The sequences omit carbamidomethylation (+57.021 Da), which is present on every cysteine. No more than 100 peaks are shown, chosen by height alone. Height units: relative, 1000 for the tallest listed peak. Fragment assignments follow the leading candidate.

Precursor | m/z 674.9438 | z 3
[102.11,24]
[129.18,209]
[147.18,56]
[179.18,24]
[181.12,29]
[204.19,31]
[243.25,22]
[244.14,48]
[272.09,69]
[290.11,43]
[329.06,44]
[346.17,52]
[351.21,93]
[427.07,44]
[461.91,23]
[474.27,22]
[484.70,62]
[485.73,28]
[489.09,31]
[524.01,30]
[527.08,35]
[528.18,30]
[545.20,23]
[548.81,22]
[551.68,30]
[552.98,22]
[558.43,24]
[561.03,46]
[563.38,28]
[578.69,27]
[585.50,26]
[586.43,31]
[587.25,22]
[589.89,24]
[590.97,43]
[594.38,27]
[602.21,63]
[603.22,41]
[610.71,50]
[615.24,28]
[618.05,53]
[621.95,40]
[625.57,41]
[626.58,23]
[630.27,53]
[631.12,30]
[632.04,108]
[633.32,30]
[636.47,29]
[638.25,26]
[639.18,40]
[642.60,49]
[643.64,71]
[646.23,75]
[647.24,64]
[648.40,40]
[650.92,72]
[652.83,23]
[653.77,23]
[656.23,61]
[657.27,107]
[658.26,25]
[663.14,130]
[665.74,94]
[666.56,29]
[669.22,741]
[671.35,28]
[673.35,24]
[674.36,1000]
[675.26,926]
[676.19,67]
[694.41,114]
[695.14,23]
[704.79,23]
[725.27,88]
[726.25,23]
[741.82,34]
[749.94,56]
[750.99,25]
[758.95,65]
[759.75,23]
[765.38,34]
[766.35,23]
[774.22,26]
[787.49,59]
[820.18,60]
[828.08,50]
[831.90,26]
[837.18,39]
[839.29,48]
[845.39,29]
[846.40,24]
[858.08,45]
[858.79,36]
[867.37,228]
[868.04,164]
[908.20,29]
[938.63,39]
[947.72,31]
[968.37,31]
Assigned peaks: y1-H2O (129.18), y1 (147.18), y2 (204.19), b2-H2O (272.09), b2 (290.11), y3 (351.21), y9 2+ (484.70), y17 3+ (632.04), y6 (638.25), y12 2+ (650.92), p-H2O 3+ (669.22), y13 2+ (694.41), y7 (725.27), y7 M+1 (726.25), y14 2+ (758.95), y16 2+ (867.37), y9 (968.37)
Putative peptide: ECGCESGFKDKSDGDFGK
Estimated confidence: 99%
Modified residues: only the fixed ones
Chemical formula: C82H123N23O33S2
Calculated monoisotopic mass: 2021.8095 Da
Precursor mass error: +0.0 ppm
Share of listed intensity explained: 28%
Backbone bonds with an ion: 11 of 17
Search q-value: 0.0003
Measured neutral mass: 2021.810 Da
Stretches of unproven order: G3-C4, G7-K9, D10-K11, D13-D15

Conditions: Digestion enzyme: trypsin. Fragmentation mode: HCD. MS2 resolution: low (0.5 m/z tolerance).